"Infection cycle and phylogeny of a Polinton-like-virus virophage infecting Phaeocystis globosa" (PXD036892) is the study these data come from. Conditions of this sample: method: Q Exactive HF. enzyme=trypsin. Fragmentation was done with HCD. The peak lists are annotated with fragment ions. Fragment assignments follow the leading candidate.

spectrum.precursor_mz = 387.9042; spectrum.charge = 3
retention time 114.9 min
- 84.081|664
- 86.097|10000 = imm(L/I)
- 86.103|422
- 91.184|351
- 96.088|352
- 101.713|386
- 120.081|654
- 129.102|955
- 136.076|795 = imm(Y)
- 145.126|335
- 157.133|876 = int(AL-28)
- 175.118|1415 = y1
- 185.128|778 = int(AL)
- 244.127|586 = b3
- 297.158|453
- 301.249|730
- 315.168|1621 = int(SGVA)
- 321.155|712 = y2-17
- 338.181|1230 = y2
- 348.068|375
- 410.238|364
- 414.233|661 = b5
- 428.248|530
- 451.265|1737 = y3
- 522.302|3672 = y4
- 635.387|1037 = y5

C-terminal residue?
The residue is arginine (R).

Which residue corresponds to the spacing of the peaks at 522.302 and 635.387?
Observed difference: 113.085. Matching residue: leucine or isoleucine (L/I). Residue mass: 113.084.

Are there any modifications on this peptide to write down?
No modifications to list.

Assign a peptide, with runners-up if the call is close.
VSGVALLALYR
Probability correct: 99%

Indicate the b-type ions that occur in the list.
b3 and b5.

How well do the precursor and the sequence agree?
The m/z should be 387.9045 in theory, so the error is -0.8 ppm.